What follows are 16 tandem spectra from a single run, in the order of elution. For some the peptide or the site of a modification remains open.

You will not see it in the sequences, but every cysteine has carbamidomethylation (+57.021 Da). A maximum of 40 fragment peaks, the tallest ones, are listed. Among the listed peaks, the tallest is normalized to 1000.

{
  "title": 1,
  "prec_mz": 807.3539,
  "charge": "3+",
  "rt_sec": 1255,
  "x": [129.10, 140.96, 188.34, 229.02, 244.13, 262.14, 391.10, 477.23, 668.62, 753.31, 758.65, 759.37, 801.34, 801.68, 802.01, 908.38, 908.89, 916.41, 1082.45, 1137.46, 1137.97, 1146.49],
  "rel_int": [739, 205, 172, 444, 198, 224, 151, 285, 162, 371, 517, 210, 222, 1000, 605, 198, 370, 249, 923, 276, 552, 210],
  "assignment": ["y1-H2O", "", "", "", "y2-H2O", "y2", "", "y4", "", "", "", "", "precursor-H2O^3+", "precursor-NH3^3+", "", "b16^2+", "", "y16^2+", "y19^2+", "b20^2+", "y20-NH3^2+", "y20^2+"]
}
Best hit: KQGCDCECLGGGRISHQSQDK (confidence 90%)

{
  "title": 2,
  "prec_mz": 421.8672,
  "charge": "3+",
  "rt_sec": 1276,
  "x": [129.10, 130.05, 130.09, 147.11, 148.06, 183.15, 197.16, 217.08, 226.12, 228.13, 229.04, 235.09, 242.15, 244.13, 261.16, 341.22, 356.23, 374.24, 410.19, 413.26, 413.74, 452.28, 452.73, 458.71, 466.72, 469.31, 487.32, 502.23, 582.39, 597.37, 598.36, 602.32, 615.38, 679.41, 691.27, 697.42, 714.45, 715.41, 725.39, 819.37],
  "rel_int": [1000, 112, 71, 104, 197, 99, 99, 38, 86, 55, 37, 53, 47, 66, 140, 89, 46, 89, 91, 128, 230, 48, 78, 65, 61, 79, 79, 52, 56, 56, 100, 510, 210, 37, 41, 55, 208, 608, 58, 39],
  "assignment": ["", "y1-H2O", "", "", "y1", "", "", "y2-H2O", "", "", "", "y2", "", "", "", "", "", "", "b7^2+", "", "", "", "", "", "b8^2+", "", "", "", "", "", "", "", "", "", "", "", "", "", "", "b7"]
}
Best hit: KSACKEDIPSE (confidence 90%)

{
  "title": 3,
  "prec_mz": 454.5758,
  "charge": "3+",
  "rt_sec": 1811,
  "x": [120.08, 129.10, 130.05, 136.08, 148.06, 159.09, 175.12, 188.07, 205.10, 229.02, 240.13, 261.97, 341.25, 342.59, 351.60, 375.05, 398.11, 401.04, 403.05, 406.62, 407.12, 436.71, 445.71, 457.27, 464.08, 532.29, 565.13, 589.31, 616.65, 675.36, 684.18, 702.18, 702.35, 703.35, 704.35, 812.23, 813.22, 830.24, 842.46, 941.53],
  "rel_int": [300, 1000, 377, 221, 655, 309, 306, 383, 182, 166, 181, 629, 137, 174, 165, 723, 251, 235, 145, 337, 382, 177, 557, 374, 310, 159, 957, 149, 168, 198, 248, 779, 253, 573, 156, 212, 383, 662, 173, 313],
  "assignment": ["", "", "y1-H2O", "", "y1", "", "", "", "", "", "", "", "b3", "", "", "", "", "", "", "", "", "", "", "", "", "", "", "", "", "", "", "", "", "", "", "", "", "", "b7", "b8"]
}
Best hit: KLVKEDEVVSSE (confidence 90%)

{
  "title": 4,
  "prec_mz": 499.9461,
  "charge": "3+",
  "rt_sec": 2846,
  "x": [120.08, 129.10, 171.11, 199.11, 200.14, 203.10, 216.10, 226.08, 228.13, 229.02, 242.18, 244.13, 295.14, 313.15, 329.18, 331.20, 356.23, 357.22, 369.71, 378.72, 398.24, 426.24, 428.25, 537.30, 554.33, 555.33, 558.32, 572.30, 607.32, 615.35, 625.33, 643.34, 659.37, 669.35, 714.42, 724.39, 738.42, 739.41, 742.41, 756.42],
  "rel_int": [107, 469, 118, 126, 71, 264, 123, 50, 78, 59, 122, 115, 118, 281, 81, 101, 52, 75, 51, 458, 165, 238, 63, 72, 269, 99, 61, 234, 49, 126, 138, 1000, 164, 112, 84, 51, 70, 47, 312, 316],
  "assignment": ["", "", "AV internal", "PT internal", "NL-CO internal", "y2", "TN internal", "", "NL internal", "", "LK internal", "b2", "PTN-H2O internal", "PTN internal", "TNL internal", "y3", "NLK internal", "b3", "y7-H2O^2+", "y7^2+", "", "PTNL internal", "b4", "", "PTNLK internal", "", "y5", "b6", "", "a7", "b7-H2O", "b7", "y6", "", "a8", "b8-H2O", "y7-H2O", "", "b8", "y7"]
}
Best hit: KDLASGAVPTNLKPS (confidence 99%)

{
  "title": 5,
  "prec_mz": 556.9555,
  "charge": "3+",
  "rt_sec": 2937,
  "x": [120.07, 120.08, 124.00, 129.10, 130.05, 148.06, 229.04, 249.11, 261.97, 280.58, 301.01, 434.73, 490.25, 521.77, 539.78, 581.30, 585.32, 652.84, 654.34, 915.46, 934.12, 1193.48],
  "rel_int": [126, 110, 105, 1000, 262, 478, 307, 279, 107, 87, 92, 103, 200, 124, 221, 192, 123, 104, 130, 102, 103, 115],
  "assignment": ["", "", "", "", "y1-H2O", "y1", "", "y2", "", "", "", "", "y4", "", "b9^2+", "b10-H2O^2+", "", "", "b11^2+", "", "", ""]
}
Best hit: KNHTLQEQVTQLTE (confidence 90%)

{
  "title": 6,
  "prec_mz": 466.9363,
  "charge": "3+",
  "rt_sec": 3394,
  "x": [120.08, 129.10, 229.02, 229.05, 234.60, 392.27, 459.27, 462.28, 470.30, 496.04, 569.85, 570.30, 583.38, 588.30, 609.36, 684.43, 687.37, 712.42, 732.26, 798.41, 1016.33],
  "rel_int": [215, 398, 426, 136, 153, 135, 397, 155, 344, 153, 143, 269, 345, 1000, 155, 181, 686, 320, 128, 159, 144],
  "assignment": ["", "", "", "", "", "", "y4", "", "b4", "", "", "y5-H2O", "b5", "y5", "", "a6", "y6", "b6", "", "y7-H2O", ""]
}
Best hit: KIVELEVENRGL (confidence 90%)

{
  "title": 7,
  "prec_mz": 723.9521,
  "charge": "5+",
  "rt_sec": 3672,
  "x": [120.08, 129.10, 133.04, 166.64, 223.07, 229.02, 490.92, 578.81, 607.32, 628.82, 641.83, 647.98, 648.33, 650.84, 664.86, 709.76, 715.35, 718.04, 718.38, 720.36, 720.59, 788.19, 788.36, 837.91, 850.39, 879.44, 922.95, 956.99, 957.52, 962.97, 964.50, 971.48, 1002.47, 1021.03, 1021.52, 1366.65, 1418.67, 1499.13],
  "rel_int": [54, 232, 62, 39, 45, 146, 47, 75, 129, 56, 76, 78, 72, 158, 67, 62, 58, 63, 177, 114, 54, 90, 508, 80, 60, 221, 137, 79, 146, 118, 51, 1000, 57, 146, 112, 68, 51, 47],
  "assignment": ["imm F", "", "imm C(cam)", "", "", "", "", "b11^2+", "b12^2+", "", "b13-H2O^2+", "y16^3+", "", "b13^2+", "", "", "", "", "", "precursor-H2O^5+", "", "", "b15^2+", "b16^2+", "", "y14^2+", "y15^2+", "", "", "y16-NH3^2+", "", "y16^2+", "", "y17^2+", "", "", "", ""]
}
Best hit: KQQERVASASAGSCDVPSPFNHRPGRPYCPFI (confidence 60%)

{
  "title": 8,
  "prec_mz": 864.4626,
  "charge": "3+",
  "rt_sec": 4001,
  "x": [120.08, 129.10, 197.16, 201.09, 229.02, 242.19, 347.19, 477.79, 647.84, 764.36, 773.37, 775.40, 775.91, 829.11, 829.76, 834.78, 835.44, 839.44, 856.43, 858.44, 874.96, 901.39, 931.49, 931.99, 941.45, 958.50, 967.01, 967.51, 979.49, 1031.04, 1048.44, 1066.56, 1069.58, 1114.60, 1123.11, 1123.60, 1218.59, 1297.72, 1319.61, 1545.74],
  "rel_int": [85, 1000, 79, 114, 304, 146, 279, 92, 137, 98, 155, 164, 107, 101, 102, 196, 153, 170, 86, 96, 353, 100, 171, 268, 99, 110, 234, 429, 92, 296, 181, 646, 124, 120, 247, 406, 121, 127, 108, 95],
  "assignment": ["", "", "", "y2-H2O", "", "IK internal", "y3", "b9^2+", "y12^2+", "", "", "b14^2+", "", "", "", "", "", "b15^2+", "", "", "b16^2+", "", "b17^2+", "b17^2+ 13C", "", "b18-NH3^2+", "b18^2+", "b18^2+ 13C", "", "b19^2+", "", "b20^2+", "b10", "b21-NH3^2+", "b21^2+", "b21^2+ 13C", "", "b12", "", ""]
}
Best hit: KRIVITGDADIDHDQALAQAIKEA (confidence 90%)

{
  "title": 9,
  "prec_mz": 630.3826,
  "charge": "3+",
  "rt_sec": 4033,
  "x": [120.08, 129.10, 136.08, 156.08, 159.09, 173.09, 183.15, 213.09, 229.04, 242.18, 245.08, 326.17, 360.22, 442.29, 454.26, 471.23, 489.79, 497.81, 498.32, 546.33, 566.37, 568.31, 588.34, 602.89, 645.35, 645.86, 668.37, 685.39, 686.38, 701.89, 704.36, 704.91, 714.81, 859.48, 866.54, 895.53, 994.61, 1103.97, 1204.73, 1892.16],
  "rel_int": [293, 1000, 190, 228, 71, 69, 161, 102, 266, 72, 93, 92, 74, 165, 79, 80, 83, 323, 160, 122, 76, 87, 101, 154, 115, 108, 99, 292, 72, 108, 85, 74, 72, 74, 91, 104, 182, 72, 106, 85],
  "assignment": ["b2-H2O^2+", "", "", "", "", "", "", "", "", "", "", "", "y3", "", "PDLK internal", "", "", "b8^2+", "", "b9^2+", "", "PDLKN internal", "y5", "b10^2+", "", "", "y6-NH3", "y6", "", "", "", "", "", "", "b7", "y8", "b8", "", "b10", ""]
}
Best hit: KQLRLINQPLPDLKNV (confidence 90%)

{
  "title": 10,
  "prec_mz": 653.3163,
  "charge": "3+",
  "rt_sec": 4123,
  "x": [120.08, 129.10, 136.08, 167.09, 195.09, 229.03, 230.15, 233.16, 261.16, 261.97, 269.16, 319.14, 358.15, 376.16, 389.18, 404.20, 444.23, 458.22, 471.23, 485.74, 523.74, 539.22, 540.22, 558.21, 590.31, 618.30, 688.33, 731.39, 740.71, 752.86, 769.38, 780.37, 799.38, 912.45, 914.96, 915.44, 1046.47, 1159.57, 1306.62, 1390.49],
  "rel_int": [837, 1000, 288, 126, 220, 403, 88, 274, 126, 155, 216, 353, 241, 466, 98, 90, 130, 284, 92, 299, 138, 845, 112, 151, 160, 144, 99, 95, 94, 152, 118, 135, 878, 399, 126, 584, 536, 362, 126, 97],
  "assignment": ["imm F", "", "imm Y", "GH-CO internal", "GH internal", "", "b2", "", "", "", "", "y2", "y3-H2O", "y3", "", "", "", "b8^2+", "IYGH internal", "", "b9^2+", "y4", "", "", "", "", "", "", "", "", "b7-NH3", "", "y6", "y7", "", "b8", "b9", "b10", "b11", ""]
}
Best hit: KTKPSDEEMLFIYGHY (confidence 99%)

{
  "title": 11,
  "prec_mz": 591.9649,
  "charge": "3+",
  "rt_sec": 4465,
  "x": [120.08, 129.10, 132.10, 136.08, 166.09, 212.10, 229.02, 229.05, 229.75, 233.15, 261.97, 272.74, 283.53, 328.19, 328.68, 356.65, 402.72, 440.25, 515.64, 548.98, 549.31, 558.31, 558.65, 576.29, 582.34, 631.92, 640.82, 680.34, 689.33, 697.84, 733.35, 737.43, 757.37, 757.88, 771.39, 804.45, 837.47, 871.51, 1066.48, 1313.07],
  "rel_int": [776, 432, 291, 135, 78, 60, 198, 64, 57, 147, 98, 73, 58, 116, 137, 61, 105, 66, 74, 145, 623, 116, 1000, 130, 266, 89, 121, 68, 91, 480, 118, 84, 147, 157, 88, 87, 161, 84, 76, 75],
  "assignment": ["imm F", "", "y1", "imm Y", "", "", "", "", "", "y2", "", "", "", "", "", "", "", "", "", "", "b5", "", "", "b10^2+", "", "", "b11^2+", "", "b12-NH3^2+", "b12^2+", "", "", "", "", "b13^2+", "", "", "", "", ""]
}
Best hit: KSIYGSRFPDENFTL (confidence 90%)

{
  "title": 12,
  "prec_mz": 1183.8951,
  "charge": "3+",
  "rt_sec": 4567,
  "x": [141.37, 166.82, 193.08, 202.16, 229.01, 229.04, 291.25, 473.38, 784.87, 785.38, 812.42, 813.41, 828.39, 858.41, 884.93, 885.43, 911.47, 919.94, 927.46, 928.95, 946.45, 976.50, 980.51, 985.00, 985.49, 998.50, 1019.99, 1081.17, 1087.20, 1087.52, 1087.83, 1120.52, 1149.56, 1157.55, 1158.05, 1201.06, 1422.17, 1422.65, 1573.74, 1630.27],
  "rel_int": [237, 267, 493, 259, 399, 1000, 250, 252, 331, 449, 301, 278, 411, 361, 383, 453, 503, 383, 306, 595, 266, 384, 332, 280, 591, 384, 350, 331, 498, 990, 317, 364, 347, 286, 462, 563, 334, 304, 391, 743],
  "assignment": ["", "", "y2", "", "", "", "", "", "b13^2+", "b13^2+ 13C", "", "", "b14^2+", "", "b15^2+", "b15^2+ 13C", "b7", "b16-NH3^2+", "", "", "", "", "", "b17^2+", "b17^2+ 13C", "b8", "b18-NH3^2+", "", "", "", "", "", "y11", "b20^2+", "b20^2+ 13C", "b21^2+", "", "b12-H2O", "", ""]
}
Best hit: KDRWPEVSPEDTQSLSLSEESPSKETSLDVSS (confidence 90%)

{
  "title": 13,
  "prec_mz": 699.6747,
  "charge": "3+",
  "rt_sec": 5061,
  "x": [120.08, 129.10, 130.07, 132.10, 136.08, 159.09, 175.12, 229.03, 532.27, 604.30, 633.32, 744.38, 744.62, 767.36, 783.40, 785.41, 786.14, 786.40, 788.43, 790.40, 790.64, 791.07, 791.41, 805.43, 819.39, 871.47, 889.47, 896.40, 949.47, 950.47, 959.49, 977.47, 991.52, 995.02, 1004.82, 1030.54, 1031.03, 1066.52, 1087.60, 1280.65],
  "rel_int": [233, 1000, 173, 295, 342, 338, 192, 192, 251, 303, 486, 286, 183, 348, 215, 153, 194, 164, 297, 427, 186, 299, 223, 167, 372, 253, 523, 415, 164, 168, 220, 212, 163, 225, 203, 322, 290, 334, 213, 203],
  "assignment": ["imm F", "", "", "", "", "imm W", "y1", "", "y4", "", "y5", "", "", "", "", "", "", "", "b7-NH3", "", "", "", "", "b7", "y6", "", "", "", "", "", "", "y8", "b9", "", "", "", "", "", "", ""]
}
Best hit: KLFDSTIADEGTWTLEDR (confidence 90%)

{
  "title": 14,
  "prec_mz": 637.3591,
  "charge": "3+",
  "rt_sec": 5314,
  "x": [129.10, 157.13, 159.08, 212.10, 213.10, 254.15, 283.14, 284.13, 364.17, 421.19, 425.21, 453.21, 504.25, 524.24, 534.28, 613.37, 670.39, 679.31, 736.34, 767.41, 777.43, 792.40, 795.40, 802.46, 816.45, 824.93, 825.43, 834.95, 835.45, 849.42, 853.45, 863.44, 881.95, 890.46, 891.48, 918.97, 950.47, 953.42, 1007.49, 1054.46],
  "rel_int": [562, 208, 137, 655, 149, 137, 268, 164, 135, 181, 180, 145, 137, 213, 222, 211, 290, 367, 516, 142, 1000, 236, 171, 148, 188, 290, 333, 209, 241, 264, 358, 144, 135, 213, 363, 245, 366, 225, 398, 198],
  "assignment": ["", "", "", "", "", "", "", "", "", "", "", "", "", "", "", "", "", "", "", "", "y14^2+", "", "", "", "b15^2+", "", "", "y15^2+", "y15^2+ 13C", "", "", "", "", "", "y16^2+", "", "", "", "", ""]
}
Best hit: KLDPITGRSRGFGFVLF (confidence 90%)

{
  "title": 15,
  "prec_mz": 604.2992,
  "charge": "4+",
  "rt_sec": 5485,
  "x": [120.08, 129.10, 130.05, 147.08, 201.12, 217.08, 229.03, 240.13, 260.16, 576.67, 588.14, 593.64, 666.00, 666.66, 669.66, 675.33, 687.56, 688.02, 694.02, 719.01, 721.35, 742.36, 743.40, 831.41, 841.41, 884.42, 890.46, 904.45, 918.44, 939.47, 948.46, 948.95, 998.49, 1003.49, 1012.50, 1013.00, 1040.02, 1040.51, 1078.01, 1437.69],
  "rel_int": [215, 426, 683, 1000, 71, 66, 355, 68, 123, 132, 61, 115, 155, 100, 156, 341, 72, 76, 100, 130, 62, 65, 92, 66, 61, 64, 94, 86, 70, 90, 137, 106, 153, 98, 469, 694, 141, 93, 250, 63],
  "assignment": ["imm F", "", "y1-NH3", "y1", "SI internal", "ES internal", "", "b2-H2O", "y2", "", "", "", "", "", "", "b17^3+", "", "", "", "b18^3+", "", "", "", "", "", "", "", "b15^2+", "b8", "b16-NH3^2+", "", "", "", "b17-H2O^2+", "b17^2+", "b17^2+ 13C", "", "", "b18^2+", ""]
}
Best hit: KETTEESIKETERFVSEMLQ (confidence 90%)

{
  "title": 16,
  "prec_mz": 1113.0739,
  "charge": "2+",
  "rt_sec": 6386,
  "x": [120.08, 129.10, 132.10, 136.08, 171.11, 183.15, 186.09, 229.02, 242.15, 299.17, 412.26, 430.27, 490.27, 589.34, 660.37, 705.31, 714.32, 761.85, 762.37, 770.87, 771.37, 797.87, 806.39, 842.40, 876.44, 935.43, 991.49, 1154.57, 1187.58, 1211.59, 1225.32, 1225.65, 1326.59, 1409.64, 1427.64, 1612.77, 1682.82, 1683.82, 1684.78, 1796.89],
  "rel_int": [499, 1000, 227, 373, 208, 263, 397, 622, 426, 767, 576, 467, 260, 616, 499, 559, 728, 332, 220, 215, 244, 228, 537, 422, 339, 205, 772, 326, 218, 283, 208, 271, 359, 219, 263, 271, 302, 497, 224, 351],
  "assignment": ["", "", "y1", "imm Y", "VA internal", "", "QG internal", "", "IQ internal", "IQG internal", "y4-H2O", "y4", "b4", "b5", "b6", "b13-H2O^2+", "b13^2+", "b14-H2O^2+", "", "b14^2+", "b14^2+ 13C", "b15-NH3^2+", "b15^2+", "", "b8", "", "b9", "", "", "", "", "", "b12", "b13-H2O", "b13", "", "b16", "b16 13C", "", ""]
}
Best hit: KM(+15.99)TLVASEDYGDTLAAIQGLL (confidence 99%)

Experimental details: In terms of species, the sample is from Homo sapiens. Sample details: material: frontal cortex; clinical group: Alzheimer's disease. Proteins were subjected to digestion with Lys-N. Precursors were fragmented using HCD; instrument: Orbitrap Eclipse.